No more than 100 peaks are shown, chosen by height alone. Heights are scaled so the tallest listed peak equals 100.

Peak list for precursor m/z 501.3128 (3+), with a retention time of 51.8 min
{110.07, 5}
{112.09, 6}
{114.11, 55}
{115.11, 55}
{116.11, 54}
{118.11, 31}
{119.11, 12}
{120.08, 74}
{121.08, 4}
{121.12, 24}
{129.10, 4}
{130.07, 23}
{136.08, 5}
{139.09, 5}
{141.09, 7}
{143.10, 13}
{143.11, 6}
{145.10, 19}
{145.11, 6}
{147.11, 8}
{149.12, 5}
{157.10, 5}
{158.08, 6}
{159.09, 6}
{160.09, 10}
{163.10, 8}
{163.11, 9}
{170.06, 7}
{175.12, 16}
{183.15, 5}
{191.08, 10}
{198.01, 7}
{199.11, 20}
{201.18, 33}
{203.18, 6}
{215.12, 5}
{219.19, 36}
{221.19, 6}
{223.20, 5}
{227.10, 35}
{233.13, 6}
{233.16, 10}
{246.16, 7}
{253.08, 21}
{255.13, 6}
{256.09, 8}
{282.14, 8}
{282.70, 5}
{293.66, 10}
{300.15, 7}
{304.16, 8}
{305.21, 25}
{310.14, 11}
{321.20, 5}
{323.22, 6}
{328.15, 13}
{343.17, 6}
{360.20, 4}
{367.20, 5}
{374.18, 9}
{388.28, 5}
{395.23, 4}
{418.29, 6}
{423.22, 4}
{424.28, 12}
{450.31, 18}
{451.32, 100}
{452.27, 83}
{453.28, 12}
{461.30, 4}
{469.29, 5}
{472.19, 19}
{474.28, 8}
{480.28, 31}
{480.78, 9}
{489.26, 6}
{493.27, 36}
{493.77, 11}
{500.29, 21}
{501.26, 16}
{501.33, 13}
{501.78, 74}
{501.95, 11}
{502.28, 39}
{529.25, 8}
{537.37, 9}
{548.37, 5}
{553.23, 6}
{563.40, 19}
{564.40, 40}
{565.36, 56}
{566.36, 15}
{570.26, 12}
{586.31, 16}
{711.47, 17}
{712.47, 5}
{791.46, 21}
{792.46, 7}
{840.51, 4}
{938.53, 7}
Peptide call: [+304.2054]-FIPEFIK[+304.2054] [0.95]
Molecular formula: C60[13C]14H116N14[15N]2O16; Monoisotopic mass: 1500.9166 Da; Bond coverage: 6 of 6
Labelled peaks: tag reporter (114.11), tag reporter (115.11), tag reporter (116.11), tag reporter (118.11), tag reporter (119.11), tag reporter (121.12), y2²⁺ (282.70), tag ion (305.21), a1 (424.28), y1 (451.32), b1 (452.27), b1 isotope (453.28), y5²⁺ (469.29), a2 (537.37), y2 (564.40), b2 (565.36), b2 isotope (566.36), y3 (711.47), y3 isotope (712.47), b4 (791.46), b4 isotope (792.46), y4 (840.51), b5 (938.53)

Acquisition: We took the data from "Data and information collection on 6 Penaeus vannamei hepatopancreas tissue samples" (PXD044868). Sample source (organism): Penaeus vannamei. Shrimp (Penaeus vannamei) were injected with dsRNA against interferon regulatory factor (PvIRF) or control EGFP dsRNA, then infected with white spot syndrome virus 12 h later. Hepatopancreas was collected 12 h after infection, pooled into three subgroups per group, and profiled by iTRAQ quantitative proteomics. Sample details: material: hepatopancreas; treatment: white spot syndrome virus infection; time: 12 h post infection. The protease here was trypsin. The instrument used was Q Exactive HF.